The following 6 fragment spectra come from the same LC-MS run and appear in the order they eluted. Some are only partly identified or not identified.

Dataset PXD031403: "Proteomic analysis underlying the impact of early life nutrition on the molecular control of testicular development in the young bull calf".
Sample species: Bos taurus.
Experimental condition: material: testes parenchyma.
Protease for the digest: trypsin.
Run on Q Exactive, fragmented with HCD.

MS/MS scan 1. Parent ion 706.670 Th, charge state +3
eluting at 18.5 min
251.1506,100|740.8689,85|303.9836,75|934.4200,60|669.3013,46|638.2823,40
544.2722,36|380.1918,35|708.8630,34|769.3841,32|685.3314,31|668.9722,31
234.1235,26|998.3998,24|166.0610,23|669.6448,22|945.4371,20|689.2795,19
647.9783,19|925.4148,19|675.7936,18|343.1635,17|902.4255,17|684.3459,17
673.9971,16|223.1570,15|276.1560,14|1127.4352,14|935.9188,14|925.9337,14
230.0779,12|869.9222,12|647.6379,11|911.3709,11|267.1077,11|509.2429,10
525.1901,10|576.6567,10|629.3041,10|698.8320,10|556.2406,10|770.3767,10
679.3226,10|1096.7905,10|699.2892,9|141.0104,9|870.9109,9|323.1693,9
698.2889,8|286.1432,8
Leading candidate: LHEEEP[+15.9949]PQNMKPQPGNEK - 50% / LHEEEPPQNM[+15.9949]KPQPGNEK - 35% / something else - 15%
Too few site-determining ions to place the modification firmly.
Matched peaks (top candidate):
251.1506,100 b2|740.8689,85 y13(2+)|303.9836,75 unassigned|934.4200,60 y16(2+)|669.3013,46 y17(3+)+i|638.2823,40 b5
544.2722,36 y5|380.1918,35 b3|708.8630,34 unassigned|769.3841,32 y7|685.3314,31 unassigned|668.9722,31 y17(3+)
234.1235,26 unassigned|998.3998,24 unassigned|166.0610,23 unassigned|669.6448,22 unassigned|945.4371,20 unassigned|689.2795,19 unassigned
647.9783,19 unassigned|925.4148,19 y16-H2O(2+)|675.7936,18 unassigned|343.1635,17 unassigned|902.4255,17 unassigned|684.3459,17 y12(2+)
673.9971,16 unassigned|223.1570,15 a2|276.1560,14 y2|1127.4352,14 unassigned|935.9188,14 unassigned|925.9337,14 unassigned
230.0779,12 unassigned|869.9222,12 y15(2+)|647.6379,11 unassigned|911.3709,11 unassigned|267.1077,11 internal-HE|509.2429,10 b4
525.1901,10 unassigned|576.6567,10 unassigned|629.3041,10 unassigned|698.8320,10 unassigned|556.2406,10 unassigned|770.3767,10 unassigned
679.3226,10 unassigned|1096.7905,10 unassigned|699.2892,9 unassigned|141.0104,9 unassigned|870.9109,9 unassigned|323.1693,9 internal-PQP
698.2889,8 unassigned|286.1432,8 unassigned

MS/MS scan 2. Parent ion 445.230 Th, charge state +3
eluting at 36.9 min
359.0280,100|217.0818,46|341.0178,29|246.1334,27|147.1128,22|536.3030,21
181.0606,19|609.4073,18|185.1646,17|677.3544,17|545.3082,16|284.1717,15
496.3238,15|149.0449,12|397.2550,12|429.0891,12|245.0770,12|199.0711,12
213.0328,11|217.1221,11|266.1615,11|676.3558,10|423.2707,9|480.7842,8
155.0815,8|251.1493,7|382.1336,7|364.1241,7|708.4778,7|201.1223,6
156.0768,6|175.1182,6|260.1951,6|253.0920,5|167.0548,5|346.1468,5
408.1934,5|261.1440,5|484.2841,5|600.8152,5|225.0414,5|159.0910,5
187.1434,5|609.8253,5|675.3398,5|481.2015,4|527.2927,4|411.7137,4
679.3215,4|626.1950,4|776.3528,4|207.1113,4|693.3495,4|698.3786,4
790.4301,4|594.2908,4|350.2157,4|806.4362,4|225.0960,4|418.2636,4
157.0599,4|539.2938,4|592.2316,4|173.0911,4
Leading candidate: DEEDHVLVLHK - 99%
Matched peaks:
359.0280,100 unassigned|217.0818,46 a2|341.0178,29 unassigned|246.1334,27 unassigned|147.1128,22 y1|536.3030,21 y9-H2O(2+)
181.0606,19 unassigned|609.4073,18 y5|185.1646,17 unassigned|677.3544,17 unassigned|545.3082,16 y9(2+)|284.1717,15 y2
496.3238,15 y4|149.0449,12 unassigned|397.2550,12 y3|429.0891,12 unassigned|245.0770,12 b2|199.0711,12 unassigned
213.0328,11 unassigned|217.1221,11 unassigned|266.1615,11 y2-H2O|676.3558,10 unassigned|423.2707,9 y7(2+)|480.7842,8 y8(2+)
155.0815,8 unassigned|251.1493,7 unassigned|382.1336,7 internal-EDH|364.1241,7 internal-EDH-H2O|708.4778,7 y6|201.1223,6 unassigned
156.0768,6 unassigned|175.1182,6 unassigned|260.1951,6 unassigned|253.0920,5 unassigned|167.0548,5 unassigned|346.1468,5 unassigned
408.1934,5 unassigned|261.1440,5 unassigned|484.2841,5 unassigned|600.8152,5 unassigned|225.0414,5 unassigned|159.0910,5 unassigned
187.1434,5 unassigned|609.8253,5 y10(2+)|675.3398,5 unassigned|481.2015,4 internal-EDHV|527.2927,4 unassigned|411.7137,4 unassigned
679.3215,4 unassigned|626.1950,4 unassigned|776.3528,4 unassigned|207.1113,4 unassigned|693.3495,4 unassigned|698.3786,4 unassigned
790.4301,4 unassigned|594.2908,4 b10(2+)|350.2157,4 internal-HVL|806.4362,4 unassigned|225.0960,4 unassigned|418.2636,4 unassigned
157.0599,4 unassigned|539.2938,4 unassigned|592.2316,4 unassigned|173.0911,4 unassigned

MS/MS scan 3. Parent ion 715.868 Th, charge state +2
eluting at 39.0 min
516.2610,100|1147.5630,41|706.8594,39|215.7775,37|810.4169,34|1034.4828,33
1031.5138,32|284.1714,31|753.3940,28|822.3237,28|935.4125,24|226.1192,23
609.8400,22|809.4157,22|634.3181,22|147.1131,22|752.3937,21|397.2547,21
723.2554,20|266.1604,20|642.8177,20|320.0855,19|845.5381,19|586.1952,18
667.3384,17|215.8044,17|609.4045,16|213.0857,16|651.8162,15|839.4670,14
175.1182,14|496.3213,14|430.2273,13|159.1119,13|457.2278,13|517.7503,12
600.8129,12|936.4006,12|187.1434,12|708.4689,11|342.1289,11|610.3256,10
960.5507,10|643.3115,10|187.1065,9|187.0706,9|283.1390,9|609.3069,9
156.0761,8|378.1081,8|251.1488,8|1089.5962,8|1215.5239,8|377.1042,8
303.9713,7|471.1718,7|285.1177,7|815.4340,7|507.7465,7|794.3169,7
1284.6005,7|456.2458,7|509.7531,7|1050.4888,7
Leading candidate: PDEEDHVLVLHK - 99%
Matched peaks:
516.2610,100 unassigned|1147.5630,41 b10|706.8594,39 parent-H2O(2+)|215.7775,37 unassigned|810.4169,34 unassigned|1034.4828,33 b9
1031.5138,32 unassigned|284.1714,31 y2|753.3940,28 unassigned|822.3237,28 b7|935.4125,24 b8|226.1192,23 unassigned
609.8400,22 unassigned|809.4157,22 unassigned|634.3181,22 unassigned|147.1131,22 y1|752.3937,21 unassigned|397.2547,21 y3
723.2554,20 b6|266.1604,20 y2-H2O|642.8177,20 b11(2+)|320.0855,19 unassigned|845.5381,19 y7|586.1952,18 b5
667.3384,17 y11(2+)|215.8044,17 unassigned|609.4045,16 y5|213.0857,16 b2|651.8162,15 unassigned|839.4670,14 unassigned
175.1182,14 unassigned|496.3213,14 y4|430.2273,13 unassigned|159.1119,13 unassigned|457.2278,13 unassigned|517.7503,12 b9(2+)
600.8129,12 y10-H2O(2+)|936.4006,12 unassigned|187.1434,12 unassigned|708.4689,11 y6|342.1289,11 b3|610.3256,10 unassigned
960.5507,10 y8|643.3115,10 unassigned|187.1065,9 unassigned|187.0706,9 unassigned|283.1390,9 unassigned|609.3069,9 unassigned
156.0761,8 unassigned|378.1081,8 unassigned|251.1488,8 internal-LH|1089.5962,8 y9|1215.5239,8 unassigned|377.1042,8 unassigned
303.9713,7 unassigned|471.1718,7 b4|285.1177,7 unassigned|815.4340,7 unassigned|507.7465,7 unassigned|794.3169,7 unassigned
1284.6005,7 b11|456.2458,7 unassigned|509.7531,7 unassigned|1050.4888,7 unassigned

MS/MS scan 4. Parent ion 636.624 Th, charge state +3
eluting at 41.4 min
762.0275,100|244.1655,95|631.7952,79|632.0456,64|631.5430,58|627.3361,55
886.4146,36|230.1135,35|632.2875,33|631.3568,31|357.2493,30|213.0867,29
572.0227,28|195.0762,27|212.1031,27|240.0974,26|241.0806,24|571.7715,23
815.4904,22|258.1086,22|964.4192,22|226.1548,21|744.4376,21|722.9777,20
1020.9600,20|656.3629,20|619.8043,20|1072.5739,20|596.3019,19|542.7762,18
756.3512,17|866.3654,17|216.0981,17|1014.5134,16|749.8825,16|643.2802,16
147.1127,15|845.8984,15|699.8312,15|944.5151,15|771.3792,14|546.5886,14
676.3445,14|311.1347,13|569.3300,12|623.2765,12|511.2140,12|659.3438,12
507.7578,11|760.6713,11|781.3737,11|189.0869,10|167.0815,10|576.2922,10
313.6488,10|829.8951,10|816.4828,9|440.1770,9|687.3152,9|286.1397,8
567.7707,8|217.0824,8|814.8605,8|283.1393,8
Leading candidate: SEEDESGAGELTREELR at M+1 - 60% / something else - 40%
Matched peaks:
762.0275,100 unassigned|244.1655,95 unassigned|631.7952,79 unassigned|632.0456,64 unassigned|631.5430,58 unassigned|627.3361,55 unassigned
886.4146,36 unassigned|230.1135,35 unassigned|632.2875,33 unassigned|631.3568,31 unassigned|357.2493,30 unassigned|213.0867,29 unassigned
572.0227,28 unassigned|195.0762,27 unassigned|212.1031,27 unassigned|240.0974,26 unassigned|241.0806,24 unassigned|571.7715,23 unassigned
815.4904,22 unassigned|258.1086,22 unassigned|964.4192,22 unassigned|226.1548,21 unassigned|744.4376,21 unassigned|722.9777,20 unassigned
1020.9600,20 unassigned|656.3629,20 unassigned|619.8043,20 unassigned|1072.5739,20 unassigned|596.3019,19 unassigned|542.7762,18 unassigned
756.3512,17 unassigned|866.3654,17 unassigned|216.0981,17 unassigned|1014.5134,16 unassigned|749.8825,16 unassigned|643.2802,16 unassigned
147.1127,15 unassigned|845.8984,15 y15(2+)|699.8312,15 unassigned|944.5151,15 unassigned|771.3792,14 unassigned|546.5886,14 unassigned
676.3445,14 unassigned|311.1347,13 unassigned|569.3300,12 unassigned|623.2765,12 unassigned|511.2140,12 unassigned|659.3438,12 y12(2+)
507.7578,11 unassigned|760.6713,11 unassigned|781.3737,11 y14(2+)|189.0869,10 a2|167.0815,10 unassigned|576.2922,10 unassigned
313.6488,10 unassigned|829.8951,10 unassigned|816.4828,9 unassigned|440.1770,9 unassigned|687.3152,9 unassigned|286.1397,8 unassigned
567.7707,8 unassigned|217.0824,8 b2|814.8605,8 unassigned|283.1393,8 unassigned

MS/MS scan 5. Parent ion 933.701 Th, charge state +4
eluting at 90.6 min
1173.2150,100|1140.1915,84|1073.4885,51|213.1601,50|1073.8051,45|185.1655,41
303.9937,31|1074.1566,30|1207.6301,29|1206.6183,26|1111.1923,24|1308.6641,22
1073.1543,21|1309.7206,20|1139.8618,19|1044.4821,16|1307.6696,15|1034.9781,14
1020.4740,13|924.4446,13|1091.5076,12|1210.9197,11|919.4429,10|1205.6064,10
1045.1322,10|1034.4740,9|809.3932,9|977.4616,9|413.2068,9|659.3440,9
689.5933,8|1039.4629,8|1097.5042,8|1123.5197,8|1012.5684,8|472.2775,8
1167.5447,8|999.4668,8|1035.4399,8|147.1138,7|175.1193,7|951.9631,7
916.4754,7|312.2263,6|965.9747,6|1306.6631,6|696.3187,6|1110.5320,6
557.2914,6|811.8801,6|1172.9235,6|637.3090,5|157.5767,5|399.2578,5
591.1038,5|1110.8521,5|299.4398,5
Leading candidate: VLVSLSAGGRDESNYLDDALMRQDAQDLYEAGEK at M+3 - 85% / something else - 15%
Matched peaks:
1173.2150,100 unassigned|1140.1915,84 y31(3+)+i|1073.4885,51 y29(3+)+i|213.1601,50 b2|1073.8051,45 unassigned|185.1655,41 a2
303.9937,31 unassigned|1074.1566,30 unassigned|1207.6301,29 unassigned|1206.6183,26 unassigned|1111.1923,24 y30(3+)+i|1308.6641,22 unassigned
1073.1543,21 y29(3+)|1309.7206,20 unassigned|1139.8618,19 y31(3+)|1044.4821,16 unassigned|1307.6696,15 unassigned|1034.9781,14 y18(2+)+i
1020.4740,13 y27(3+)|924.4446,13 y8|1091.5076,12 unassigned|1210.9197,11 unassigned|919.4429,10 y16(2+)|1205.6064,10 unassigned
1045.1322,10 unassigned|1034.4740,9 y18(2+)|809.3932,9 y7|977.4616,9 unassigned|413.2068,9 unassigned|659.3440,9 unassigned
689.5933,8 unassigned|1039.4629,8 unassigned|1097.5042,8 unassigned|1123.5197,8 y10|1012.5684,8 unassigned|472.2775,8 unassigned
1167.5447,8 unassigned|999.4668,8 unassigned|1035.4399,8 unassigned|147.1138,7 y1|175.1193,7 unassigned|951.9631,7 unassigned
916.4754,7 unassigned|312.2263,6 b3|965.9747,6 unassigned|1306.6631,6 unassigned|696.3187,6 y6|1110.5320,6 unassigned
557.2914,6 unassigned|811.8801,6 unassigned|1172.9235,6 unassigned|637.3090,5 unassigned|157.5767,5 unassigned|399.2578,5 b4
591.1038,5 unassigned|1110.8521,5 y30(3+)|299.4398,5 unassigned

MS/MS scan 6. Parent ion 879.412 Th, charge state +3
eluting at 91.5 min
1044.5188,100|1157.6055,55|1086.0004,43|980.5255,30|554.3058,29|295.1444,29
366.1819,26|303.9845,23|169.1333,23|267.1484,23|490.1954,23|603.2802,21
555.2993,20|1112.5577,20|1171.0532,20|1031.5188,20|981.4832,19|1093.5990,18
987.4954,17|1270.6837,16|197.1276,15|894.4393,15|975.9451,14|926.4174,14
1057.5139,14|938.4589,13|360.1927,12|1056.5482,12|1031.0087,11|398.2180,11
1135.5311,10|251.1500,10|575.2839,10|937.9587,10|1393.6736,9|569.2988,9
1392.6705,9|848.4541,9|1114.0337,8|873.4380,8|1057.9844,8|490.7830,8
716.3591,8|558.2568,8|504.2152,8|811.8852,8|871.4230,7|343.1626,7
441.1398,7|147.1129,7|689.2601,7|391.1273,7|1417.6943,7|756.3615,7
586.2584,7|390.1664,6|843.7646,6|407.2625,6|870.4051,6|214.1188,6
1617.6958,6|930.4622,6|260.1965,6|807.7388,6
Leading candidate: FFAVGYVDDTQFARFDSDAPNPR at M+1 - 90%
Matched peaks:
1044.5188,100 unassigned|1157.6055,55 unassigned|1086.0004,43 y19(2+)|980.5255,30 unassigned|554.3058,29 y5|295.1444,29 b2
366.1819,26 b3|303.9845,23 unassigned|169.1333,23 unassigned|267.1484,23 a2|490.1954,23 unassigned|603.2802,21 unassigned
555.2993,20 unassigned|1112.5577,20 unassigned|1171.0532,20 y21(2+)|1031.5188,20 unassigned|981.4832,19 unassigned|1093.5990,18 unassigned
987.4954,17 unassigned|1270.6837,16 unassigned|197.1276,15 unassigned|894.4393,15 unassigned|975.9451,14 y17(2+)|926.4174,14 y16(2+)
1057.5139,14 unassigned|938.4589,13 unassigned|360.1927,12 unassigned|1056.5482,12 unassigned|1031.0087,11 unassigned|398.2180,11 unassigned
1135.5311,10 y20(2+)|251.1500,10 unassigned|575.2839,10 unassigned|937.9587,10 unassigned|1393.6736,9 y12+i|569.2988,9 unassigned
1392.6705,9 y12|848.4541,9 unassigned|1114.0337,8 unassigned|873.4380,8 unassigned|1057.9844,8 unassigned|490.7830,8 unassigned
716.3591,8 unassigned|558.2568,8 unassigned|504.2152,8 unassigned|811.8852,8 unassigned|871.4230,7 unassigned|343.1626,7 unassigned
441.1398,7 unassigned|147.1129,7 unassigned|689.2601,7 unassigned|391.1273,7 unassigned|1417.6943,7 unassigned|756.3615,7 y7
586.2584,7 unassigned|390.1664,6 unassigned|843.7646,6 unassigned|407.2625,6 unassigned|870.4051,6 unassigned|214.1188,6 unassigned
1617.6958,6 unassigned|930.4622,6 unassigned|260.1965,6 unassigned|807.7388,6 unassigned